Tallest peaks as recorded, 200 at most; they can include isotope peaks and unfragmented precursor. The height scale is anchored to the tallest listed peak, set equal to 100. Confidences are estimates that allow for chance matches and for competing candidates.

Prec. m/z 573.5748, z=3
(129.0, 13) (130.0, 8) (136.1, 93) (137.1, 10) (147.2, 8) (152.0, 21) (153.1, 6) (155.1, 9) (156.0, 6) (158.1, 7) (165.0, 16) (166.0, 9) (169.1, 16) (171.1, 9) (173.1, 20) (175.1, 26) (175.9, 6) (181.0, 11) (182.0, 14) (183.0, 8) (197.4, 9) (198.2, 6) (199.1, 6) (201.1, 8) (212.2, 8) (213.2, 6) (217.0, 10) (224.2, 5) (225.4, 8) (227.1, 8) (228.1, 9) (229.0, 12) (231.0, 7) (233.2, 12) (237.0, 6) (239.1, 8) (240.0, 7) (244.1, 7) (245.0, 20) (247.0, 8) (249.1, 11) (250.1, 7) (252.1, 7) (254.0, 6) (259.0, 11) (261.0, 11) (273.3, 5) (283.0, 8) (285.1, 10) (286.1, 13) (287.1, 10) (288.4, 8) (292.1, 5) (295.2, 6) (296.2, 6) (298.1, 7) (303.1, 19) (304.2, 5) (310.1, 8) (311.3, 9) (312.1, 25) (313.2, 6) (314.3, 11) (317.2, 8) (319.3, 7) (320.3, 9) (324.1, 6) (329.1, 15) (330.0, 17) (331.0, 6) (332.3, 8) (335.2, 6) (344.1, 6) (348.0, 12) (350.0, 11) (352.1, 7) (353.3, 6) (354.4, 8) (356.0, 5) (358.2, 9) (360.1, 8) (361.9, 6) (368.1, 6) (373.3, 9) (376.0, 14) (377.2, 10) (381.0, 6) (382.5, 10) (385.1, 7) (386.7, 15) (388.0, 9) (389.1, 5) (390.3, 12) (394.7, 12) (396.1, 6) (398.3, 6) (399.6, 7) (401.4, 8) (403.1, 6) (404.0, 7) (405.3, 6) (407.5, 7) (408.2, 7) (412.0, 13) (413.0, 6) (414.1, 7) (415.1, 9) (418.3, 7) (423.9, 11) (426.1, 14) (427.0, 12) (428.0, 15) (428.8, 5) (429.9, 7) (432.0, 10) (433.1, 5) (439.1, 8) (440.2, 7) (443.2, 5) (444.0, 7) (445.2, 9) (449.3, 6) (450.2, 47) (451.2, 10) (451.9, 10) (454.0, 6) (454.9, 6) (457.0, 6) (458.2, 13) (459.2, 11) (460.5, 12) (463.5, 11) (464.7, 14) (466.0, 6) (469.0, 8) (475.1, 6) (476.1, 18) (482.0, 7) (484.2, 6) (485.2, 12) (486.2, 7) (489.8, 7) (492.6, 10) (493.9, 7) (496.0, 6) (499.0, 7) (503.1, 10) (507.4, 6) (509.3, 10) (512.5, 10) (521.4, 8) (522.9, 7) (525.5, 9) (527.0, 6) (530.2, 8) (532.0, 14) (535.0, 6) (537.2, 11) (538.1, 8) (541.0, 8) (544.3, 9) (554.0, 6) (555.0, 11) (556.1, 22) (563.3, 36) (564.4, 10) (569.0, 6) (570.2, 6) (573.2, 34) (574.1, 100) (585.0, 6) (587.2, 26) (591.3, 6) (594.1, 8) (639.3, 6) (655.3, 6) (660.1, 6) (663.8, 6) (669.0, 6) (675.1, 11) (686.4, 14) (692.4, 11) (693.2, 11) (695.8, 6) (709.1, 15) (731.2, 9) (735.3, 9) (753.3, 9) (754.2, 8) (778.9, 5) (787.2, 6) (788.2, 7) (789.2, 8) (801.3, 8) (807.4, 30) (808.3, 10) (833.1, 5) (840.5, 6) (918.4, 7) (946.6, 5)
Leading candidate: S[Phospho]QMEEVQDELFQR [99%]
Elemental formula: C68H108N19O29PS
Monoisotopic mass: 1717.7019 Da
Precursor mass error: +0.4 ppm
Share of listed intensity explained: 13%
Organism: Mus musculus
Residues the ladder does not order: S1-E4, E5-Q7
Labelled peaks:
175.1	y(1)
303.1	y(2)
329.1	b(3)-H3PO4
450.2	y(3)
451.2	y(3) iso1
556.1	b(4)
563.3	y(4)
564.4	y(4) iso1
587.2	b(5)-H3PO4
692.4	y(5)
807.4	y(6)
808.3	y(6) iso1

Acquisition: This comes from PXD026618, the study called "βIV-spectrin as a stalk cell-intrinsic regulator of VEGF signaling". The sample comes from Mus musculus. The sample: material: endothelial cells; extract: phosphopeptide enrichment, TiO2. These spectra were measured on Orbitrap Fusion Lumos. Fragments were measured at unit resolution, so match them within 0.5 m/z.